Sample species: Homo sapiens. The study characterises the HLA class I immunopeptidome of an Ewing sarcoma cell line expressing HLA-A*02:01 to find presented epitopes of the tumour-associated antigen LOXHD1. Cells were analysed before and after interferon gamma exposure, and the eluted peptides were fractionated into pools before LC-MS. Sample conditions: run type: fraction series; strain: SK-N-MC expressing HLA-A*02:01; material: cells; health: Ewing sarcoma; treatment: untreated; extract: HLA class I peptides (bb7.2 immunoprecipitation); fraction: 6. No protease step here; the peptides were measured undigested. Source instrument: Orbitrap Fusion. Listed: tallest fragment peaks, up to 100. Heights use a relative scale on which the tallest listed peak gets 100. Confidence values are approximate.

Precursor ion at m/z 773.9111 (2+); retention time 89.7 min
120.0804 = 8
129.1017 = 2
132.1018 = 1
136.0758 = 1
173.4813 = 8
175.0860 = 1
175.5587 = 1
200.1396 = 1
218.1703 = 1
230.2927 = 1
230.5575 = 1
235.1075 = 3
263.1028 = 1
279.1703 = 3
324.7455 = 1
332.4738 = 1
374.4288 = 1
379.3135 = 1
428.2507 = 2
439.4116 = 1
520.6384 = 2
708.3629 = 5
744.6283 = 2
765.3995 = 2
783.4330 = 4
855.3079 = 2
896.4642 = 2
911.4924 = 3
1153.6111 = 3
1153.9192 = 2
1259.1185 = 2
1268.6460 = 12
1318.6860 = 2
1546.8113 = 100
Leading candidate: AKLDNLQQEIDFL - almost certain, 99%
Mods: none
Formula: C69H111N17O23
Theoretical neutral mass: 1545.8039 Da
Precursor mass error: +2.4 ppm
Matched intensity: 78%
Bonds covered: 7 of 12
Precursor neutral mass: 1545.808 Da
Marked peaks:
* 120.0804 = immonium F
* 132.1018 = y1
* 200.1396 = b2
* 279.1703 = y2
* 428.2507 = b4
* 708.3629 = b12^2
* 765.3995 = p-17^2
* 783.4330 = b7
* 911.4924 = b8
* 1153.6111 = b10
* 1268.6460 = b11
* 1546.8113 = p